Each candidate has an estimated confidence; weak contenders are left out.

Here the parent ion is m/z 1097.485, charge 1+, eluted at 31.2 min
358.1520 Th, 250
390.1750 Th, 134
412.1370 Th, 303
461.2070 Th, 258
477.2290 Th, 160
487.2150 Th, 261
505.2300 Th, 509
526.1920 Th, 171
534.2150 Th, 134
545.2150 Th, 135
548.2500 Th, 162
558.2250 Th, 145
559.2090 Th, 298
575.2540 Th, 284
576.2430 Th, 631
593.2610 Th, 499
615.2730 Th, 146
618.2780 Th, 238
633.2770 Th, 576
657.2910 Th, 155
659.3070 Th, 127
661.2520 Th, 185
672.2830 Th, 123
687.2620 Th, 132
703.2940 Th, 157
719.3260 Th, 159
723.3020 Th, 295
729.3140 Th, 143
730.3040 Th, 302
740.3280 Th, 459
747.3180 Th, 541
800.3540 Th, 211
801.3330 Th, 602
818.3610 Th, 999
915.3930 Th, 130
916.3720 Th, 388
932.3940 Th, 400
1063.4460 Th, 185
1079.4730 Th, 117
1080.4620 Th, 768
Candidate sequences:
#1 EEVFQNANF [0.99]
Elemental formula: C49H68N12O17 | Matched intensity: 71% | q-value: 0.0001 | Source protein: Replication protein A 70 kDa DNA-binding subunit (RPA1, P27694) | Order not fixed by the main ion series: E1-V3
Interpreted peaks: b(3)+ 358.1520 | internal FQN 390.1750 | internal FQNA 461.2070 | a(4)+ 477.2290 | b(4)-H2O+ 487.2150 | b(4)+ 505.2300 | y(5)-NH3+ 576.2430 | y(5)+ 593.2610 | b(5)-H2O+ 615.2730 | b(5)+ 633.2770 | a(6)+ 719.3260 | y(6)-NH3+ 723.3020 | b(6)-H2O+ 729.3140 | b(6)-NH3+ 730.3040 | y(6)+ 740.3280 | b(6)+ 747.3180 | b(7)-H2O+ 800.3540 | b(7)-NH3+ 801.3330 | b(7)+ 818.3610 | b(8)+ 932.3940 | precursor-H2O+ 1079.4730 | precursor-NH3+ 1080.4620

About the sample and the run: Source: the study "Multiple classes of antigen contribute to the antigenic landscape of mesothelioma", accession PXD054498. The sample material stems from Homo sapiens. No protease digestion was performed before the peptides were measured. Acquired on Bruker Daltonics timsTOF series.